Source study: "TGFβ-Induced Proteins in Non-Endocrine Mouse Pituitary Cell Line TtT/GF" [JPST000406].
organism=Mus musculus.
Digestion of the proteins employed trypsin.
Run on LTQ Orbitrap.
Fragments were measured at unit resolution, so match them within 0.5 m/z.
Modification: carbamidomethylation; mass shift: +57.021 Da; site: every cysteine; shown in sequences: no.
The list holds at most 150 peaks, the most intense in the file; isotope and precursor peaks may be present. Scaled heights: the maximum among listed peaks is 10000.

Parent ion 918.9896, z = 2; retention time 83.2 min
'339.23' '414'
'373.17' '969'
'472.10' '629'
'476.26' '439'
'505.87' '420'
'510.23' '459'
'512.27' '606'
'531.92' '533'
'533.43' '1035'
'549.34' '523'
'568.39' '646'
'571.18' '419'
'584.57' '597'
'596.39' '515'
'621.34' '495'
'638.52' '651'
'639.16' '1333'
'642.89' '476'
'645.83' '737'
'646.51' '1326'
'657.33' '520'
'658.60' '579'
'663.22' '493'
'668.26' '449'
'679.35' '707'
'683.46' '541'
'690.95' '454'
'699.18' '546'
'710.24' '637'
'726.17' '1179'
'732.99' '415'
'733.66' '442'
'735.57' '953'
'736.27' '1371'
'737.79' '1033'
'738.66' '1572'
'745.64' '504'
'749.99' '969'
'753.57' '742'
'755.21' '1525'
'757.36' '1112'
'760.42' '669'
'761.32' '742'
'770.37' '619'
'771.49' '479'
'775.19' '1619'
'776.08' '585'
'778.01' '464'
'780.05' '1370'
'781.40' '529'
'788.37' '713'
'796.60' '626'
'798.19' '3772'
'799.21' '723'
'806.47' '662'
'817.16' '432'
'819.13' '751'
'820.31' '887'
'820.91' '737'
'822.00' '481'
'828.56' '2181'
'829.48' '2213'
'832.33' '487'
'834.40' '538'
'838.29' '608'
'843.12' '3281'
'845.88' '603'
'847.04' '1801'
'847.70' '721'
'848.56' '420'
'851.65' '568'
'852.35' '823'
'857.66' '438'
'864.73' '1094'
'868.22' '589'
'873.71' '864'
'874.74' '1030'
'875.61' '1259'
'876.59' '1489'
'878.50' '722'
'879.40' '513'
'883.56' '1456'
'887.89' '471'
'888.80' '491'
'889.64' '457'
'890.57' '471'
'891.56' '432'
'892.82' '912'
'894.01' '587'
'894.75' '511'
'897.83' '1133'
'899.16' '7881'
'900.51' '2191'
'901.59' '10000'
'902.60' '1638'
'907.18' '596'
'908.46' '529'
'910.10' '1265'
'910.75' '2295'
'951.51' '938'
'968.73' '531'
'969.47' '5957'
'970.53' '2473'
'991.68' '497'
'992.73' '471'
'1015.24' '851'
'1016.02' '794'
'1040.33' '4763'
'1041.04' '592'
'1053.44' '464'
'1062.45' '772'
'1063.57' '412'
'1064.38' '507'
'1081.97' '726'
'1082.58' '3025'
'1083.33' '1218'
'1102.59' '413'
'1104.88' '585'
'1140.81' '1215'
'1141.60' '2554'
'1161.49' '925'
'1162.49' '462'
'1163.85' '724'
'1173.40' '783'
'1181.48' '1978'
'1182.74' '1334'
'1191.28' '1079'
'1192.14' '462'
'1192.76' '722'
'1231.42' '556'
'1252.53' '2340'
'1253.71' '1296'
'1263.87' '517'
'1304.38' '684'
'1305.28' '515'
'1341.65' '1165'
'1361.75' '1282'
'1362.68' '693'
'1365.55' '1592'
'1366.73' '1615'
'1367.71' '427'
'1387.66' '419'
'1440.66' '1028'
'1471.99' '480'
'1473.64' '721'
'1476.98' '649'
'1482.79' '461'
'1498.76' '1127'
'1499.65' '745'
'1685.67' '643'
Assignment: NEEVLAVLGHELGHWK[Label:13C(6)] (0.99)
Modified residues: a heavy SILAC label on K16 | Precursor mass error: +1.1 ppm | Bonds covered: 11 of 15 | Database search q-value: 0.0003 | Protein match: CAAX prenyl protease 1 homolog (Zmpste24, Q80W54) | Residues: 326-341 | Taxon: Mus musculus | Precursor neutral mass: 1835.965 Da | Order taken from the database: N1-E3, G9-H10, L12-G13
Identified fragments: {"339.23": "y2", "775.19": "y6", "969.47": "y8", "1082.58": "y9", "1181.48": "y10", "1252.53": "y11", "1365.55": "y12", "373.17": "b3", "472.10": "b4", "755.21": "b7", "868.22": "b8", "1062.45": "b10", "1191.28": "b11", "1361.75": "b13", "1498.76": "b14", "843.12": "b15²⁺", "757.36": "y6-H2O", "1064.38": "y9-H2O", "639.16": "b6-NH3", "1173.40": "b11-H2O", "910.10": "p-H2O²⁺", "776.08": "y6 iso1", "970.53": "y8 iso1", "1063.57": "b10 iso1", "1192.14": "b11 iso1", "1253.71": "y11 iso1", "1362.68": "b13 iso1", "1366.73": "y12 iso1", "1499.65": "b14 iso1"}